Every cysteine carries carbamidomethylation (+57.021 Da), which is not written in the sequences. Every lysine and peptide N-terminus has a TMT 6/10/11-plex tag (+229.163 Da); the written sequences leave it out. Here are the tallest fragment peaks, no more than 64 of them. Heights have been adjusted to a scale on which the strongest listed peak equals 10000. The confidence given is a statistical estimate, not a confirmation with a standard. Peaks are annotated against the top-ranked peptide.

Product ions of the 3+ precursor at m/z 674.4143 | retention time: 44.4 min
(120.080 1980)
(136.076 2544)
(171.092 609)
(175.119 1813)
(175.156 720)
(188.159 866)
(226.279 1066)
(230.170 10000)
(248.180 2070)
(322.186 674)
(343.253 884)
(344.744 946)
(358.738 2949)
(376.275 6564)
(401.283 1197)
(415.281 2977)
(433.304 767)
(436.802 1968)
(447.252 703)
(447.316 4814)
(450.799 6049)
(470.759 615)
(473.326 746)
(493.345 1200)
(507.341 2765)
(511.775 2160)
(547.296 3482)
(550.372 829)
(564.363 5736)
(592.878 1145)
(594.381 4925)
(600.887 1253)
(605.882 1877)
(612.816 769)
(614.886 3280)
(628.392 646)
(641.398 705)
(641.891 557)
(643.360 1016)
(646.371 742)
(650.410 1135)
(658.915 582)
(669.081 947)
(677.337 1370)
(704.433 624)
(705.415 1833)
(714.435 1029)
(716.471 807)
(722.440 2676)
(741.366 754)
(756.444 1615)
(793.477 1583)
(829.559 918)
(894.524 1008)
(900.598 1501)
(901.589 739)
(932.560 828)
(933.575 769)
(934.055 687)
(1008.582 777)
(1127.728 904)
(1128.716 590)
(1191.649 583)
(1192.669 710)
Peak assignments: 376.275 [y1], 447.316 [y2], 594.381 [y3], 722.440 [y4], 793.477 [y5], 894.524 [y6], 716.471 [b2], 358.738 [b2^2+], 829.559 [b3], 415.281 [b3^2+], 900.598 [b4], 450.799 [b4^2+], 507.341 [b5^2+], 1127.728 [b6], 564.363 [b6^2+], 614.886 [b7^2+], 650.410 [b8^2+], 714.435 [b9^2+], 704.433 [y4-H2O], 705.415 [y4-NH3], 605.882 [b7-H2O^2+], 641.398 [b8-H2O^2+], 641.891 [b8-NH3^2+], 120.080 [imm. F], 230.170 [whole tag]
Potential peptides:
1) KELALNTAQFAK - 99%
Theoretical neutral mass: 2020.2289 Da
Mass error: -3.9 ppm
Share of listed intensity explained: 62%
Cleavages seen: 10 of 11
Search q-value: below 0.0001
From protein: Sorting nexin-1 (SNX1, Q13596)
Neutral mass: 2020.221 Da
Residues whose order the peaks leave open: K1-E2

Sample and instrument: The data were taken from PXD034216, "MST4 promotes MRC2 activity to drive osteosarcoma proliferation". The biological material was derived from Homo sapiens. Sample conditions: strain: SaOS-2; material: osteosarcoma cells; tmt mix: MST4 overexpression and empty vector control, three replicates each. Cleavage enzyme: trypsin. The mass spectrometer used was Orbitrap Fusion, with HCD as the fragmentation method.